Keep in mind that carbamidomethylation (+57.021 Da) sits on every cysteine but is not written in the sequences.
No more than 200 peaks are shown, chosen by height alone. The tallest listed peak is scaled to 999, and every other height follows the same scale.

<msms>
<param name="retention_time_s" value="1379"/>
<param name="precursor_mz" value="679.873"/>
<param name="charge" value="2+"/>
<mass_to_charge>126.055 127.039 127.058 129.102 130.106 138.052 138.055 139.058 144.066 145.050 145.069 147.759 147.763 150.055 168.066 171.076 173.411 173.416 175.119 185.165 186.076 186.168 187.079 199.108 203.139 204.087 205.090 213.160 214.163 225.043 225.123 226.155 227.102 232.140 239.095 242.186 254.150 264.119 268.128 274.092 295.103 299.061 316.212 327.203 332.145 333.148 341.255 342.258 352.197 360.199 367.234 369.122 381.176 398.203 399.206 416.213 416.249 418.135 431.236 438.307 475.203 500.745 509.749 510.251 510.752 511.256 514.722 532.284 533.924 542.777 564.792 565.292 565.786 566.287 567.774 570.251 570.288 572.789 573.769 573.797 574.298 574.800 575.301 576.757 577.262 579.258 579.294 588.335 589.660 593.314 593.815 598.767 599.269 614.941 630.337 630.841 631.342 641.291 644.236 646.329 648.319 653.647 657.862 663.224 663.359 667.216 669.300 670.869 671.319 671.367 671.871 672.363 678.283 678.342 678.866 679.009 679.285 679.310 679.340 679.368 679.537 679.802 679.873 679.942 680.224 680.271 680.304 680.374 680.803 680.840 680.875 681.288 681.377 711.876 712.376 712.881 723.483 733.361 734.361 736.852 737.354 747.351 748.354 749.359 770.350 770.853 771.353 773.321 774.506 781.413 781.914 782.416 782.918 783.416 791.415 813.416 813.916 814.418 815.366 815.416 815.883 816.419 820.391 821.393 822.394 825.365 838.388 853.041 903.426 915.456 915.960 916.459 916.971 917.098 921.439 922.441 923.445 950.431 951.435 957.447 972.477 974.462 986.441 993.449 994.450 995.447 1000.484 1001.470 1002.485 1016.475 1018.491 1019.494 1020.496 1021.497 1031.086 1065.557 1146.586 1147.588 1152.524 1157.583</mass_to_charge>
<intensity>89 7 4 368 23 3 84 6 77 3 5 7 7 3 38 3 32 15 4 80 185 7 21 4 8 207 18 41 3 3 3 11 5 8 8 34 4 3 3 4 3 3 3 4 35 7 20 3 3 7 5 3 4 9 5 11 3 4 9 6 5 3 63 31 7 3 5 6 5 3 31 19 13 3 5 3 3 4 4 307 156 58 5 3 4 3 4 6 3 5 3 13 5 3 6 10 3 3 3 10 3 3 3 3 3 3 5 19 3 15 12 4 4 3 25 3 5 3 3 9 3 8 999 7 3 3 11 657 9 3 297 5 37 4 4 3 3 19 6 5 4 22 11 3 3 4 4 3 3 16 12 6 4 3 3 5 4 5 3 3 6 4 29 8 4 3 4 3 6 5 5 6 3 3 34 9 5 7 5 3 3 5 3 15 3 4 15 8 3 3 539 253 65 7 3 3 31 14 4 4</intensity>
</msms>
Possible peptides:
  VIKPTSSNTAQGR	99%
Modifications: none | Elemental formula: C56H99N19O20 | Calculated mass: 1357.7314 Da | Matched intensity: 52% | Cleavages seen: 12 of 12 | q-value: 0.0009 | Protein: Testican-1 (SPOCK1, Q08629) | Location: 224-236 | Neutral mass: 1357.731 Da | Order not fixed by the main ion series: none
Peak annotations: 679.873 (precursor++), 1018.491 (y10), 573.797 (y11++), 1019.494 (y10 iso1), 574.298 (y11++ iso1), 185.165 (a2), 1020.496 (y10 iso2), 509.749 (y10++), 574.800 (y11++ iso2), 213.160 (b2), 921.439 (y9), 242.186 (internal IK), 1146.586 (y11), 564.792 (y11-H2O++), 510.251 (y10++ iso1), 820.391 (y8), 341.255 (b3), 670.869 (precursor-H2O++), 733.361 (y7), 565.292 (y11-H2O++ iso1), 671.367 (precursor-H2O++ iso1), 1000.484 (y10-H2O), 1147.588 (y11 iso1), 671.871 (precursor-H2O++ iso2), 226.155 (internal KP), 646.329 (y6), 431.236 (y4), 922.441 (y9 iso1), 821.393 (y8 iso1), 1001.470 (y10-NH3), 232.140 (y2), 510.752 (y10++ iso2), 1021.497 (y10 iso3), 186.168 (a2 iso1), 360.199 (y3), 903.426 (y9-H2O), 532.284 (y5), 734.361 (y7 iso1), 630.337 (y12++), 438.307 (b4), 923.445 (y9 iso2), 575.301 (y11++ iso3), 327.203 (internal KPT), 199.108 (internal PT), 175.119 (y1), 822.394 (y8 iso2), 511.256 (y10++ iso3), 500.745 (y10-H2O++), 214.163 (b2 iso1), 342.258 (b3 iso1)

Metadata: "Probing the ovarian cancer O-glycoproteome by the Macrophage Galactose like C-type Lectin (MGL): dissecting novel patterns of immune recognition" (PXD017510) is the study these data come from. The sample was sourced from Homo sapiens. The sample: strain: OVCAR-3; material: total cell lysate; genotype: COSMC knockout (SimpleCell); medium: RPMI 1640 with 10% fetal calf serum; health: ovarian cancer; extract: VVA lectin weak affinity chromatography Tn-glycopeptide enrichment. The enzyme used for digestion was trypsin. Instrument: Orbitrap Fusion; fragmentation: HCD.